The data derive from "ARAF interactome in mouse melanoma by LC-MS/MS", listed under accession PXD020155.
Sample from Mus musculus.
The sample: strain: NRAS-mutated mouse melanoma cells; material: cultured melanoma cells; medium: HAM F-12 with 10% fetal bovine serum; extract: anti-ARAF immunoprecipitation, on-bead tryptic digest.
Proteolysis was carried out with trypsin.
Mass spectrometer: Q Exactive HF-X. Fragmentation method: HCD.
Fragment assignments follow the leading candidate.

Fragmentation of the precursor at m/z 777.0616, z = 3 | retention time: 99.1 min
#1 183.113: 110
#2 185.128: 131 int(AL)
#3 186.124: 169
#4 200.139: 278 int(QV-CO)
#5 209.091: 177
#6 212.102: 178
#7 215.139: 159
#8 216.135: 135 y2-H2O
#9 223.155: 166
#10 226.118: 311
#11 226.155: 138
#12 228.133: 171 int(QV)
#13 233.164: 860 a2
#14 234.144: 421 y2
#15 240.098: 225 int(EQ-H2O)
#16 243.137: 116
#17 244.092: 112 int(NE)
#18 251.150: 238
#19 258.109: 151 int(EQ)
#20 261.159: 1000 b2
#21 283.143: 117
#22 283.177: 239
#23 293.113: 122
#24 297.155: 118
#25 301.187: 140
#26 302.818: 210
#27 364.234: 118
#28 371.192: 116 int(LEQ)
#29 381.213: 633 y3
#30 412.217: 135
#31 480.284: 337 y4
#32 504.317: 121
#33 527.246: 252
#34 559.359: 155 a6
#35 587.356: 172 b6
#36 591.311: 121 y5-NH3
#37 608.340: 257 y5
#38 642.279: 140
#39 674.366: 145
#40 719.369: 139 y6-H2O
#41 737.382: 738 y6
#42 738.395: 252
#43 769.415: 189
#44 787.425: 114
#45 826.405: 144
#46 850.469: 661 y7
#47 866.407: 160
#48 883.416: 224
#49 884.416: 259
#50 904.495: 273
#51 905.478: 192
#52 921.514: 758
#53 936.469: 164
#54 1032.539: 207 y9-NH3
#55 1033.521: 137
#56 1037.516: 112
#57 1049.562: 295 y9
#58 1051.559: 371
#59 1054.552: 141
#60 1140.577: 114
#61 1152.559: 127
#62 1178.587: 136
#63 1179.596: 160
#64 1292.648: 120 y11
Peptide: LFVGGLSFDTNEQALEQVFSK, 99%
PTMs: none; Elemental formula: C106H161N25O34; Monoisotopic mass: 2328.1638 Da; Backbone bonds with an ion: 10 of 20; Source protein: Cold-inducible RNA-binding protein (Cirbp, P60824); Residues: 8-28; Species: Mus musculus; Observed mass: 2328.163 Da; Order not fixed by the main ion series: L1-F2, V3-L6, S7-T10, N11-E12, Q13-A14, S20-K21